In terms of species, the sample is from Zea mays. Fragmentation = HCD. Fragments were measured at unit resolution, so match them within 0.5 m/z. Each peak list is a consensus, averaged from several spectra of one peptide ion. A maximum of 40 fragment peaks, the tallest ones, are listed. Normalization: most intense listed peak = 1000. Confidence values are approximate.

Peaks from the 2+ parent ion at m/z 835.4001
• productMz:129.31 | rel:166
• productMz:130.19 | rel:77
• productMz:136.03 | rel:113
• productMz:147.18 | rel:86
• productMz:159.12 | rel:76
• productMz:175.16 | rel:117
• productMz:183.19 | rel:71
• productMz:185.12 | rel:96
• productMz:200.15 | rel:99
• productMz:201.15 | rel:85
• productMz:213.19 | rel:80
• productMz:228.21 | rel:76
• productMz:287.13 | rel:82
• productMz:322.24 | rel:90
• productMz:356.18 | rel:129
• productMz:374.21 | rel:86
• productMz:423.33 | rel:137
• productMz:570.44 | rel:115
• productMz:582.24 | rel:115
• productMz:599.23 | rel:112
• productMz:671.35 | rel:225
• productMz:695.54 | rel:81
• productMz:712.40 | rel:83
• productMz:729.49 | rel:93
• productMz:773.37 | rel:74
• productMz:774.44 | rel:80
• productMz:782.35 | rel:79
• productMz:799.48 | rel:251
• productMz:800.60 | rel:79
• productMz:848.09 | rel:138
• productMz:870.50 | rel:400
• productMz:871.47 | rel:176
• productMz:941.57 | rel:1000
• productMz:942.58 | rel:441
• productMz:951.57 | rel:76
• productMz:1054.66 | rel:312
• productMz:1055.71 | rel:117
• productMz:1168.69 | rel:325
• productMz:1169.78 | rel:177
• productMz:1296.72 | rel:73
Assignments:
m/z 941.57: y8
m/z 942.58: y8 iso1
m/z 870.50: y7
m/z 1168.69: y10
m/z 1054.66: y9
m/z 799.48: y6
m/z 671.35: y5
m/z 1169.78: y10 iso1
m/z 871.47: b9
m/z 423.33: y3
m/z 356.18: b4-H2O
m/z 1055.71: y9 iso1
m/z 175.16: y1
m/z 570.44: y4
m/z 599.23: b6-NH3
m/z 729.49: b7
m/z 322.24: y2
m/z 374.21: b4
m/z 712.40: b7-NH3
m/z 287.13: b3
m/z 782.35: b8-H2O
m/z 800.60: y6 iso1
m/z 1296.72: y11
Call: DGNSQNIAAQTFTFR
Assignment confidence: 0.99
Theoretical neutral mass: 1668.7856 Da
Cleavages seen: 12 of 14
Residues whose order the peaks leave open: D1-N3